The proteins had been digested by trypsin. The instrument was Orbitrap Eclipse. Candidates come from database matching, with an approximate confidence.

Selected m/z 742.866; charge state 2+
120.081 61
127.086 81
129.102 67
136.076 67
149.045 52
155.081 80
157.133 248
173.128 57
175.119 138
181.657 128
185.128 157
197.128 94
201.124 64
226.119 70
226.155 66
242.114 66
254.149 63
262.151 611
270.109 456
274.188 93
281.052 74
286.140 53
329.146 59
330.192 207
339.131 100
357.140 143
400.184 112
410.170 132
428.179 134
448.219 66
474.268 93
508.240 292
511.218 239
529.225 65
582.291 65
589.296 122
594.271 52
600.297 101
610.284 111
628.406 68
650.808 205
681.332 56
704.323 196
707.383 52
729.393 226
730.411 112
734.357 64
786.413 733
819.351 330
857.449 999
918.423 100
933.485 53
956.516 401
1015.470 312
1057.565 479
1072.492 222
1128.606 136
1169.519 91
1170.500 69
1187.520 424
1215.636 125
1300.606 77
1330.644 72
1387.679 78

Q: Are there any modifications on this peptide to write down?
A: No.

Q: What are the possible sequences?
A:
- PGDSATVAGPLAADSR (prob. 0.90)

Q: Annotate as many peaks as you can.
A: 127.086 -> a(2), 155.081 -> b(2), 157.133 -> int. LA-CO, 173.128 -> int. TV-CO, 175.119 -> y(1), 185.128 -> int. LA, 201.124 -> int. TV, 226.119 -> int. AGP, 242.114 -> a(3), 262.151 -> y(2), 270.109 -> b(3), 329.146 -> a(4), 339.131 -> b(4)-H2O, 357.140 -> b(4), 400.184 -> a(5), 410.170 -> b(5)-H2O, 428.179 -> b(5), 448.219 -> y(4), 511.218 -> b(6)-H2O, 529.225 -> b(6), 610.284 -> b(7)-H2O, 729.393 -> y(7), 734.357 -> prec-NH3++, 786.413 -> y(8), 857.449 -> y(9), 956.516 -> y(10), 1057.565 -> y(11), 1128.606 -> y(12), 1215.636 -> y(13), 1387.679 -> y(15)

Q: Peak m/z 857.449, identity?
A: Identity of m/z 857.449: y(9) - the last 9 residues (AGPLAADSR), charge 1+.

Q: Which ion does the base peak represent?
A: The m/z 857.449 peak is y(9), meaning the last 9 residues (AGPLAADSR), charge 1+.